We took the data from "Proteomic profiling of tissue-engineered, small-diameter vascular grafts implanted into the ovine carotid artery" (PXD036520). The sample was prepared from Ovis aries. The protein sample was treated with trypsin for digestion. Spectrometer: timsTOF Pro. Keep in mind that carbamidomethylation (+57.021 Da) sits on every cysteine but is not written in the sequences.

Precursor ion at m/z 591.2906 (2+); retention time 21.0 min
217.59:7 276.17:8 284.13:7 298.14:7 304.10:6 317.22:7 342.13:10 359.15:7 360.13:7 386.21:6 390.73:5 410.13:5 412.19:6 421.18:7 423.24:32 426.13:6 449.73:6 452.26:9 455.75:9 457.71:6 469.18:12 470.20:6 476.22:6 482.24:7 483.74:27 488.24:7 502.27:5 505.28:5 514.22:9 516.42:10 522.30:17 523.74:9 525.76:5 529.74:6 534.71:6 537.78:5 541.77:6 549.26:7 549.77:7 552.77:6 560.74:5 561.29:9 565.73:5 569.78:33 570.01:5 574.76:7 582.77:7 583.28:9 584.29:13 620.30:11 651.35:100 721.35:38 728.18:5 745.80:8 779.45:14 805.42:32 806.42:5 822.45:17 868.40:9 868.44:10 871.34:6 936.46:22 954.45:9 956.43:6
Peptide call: GGNMK(carb)EVFTR, probability 85% or something else, probability 15%
PTMs: carbamylation on K5
Monoisotopic mass: 1180.5659 Da
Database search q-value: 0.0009
Measured neutral mass: 1180.567 Da
Residues whose order the peaks leave open: G1-M4, T9-R10
Annotation:
276.17	y2
342.13	b4-H2O
360.13	b4
423.24	y3
505.28	y4-NH3
522.30	y4
525.76	y8-NH3(2+)
582.77	parent-NH3(2+)
583.28	parent-NH3(2+) M+1
651.35	y5
805.42	y6-NH3
822.45	y6
936.46	y7-NH3